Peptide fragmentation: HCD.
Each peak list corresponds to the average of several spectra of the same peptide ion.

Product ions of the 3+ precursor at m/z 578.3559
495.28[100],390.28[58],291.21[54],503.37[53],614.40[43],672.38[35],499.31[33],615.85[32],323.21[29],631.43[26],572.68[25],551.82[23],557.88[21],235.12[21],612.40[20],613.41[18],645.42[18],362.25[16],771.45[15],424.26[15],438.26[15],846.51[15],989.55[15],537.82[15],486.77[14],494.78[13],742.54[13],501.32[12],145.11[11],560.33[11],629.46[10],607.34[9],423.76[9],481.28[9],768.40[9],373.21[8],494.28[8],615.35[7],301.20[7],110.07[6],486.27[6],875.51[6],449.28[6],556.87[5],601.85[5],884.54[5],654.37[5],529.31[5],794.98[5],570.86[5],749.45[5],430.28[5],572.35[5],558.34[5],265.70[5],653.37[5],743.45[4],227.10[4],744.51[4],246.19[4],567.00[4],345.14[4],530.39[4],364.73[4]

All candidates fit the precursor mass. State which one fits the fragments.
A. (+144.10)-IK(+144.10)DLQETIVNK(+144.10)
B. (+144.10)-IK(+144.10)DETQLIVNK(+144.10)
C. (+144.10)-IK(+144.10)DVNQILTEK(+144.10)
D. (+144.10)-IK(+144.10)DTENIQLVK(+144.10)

D, sequence (+144.10)-IK(+144.10)DTENIQLVK(+144.10). Matches (b and y ions) = 7 for A, 8 for B, 10 for C and 15 for D.

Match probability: 99%
Peak identities: intact tag (145.11), b2++ (265.70), y1 (291.21), b3++ (323.21), int. TEN (345.14), b4-H2O++ (364.73), y2 (390.28), b5++ (438.26), b6-H2O++ (486.27), b6-NH3++ (486.77), b6++ (495.28), y3 (503.37), b2 (530.39), b7++ (551.82), precursor-H2O+++ (572.35), precursor-NH3+++ (572.68), b8-NH3++ (607.34), y4-H2O (613.41), y4-NH3 (614.40), b8++ (615.85), y4 (631.43), b3 (645.42), y5 (744.51), b5 (875.51), b6 (989.55)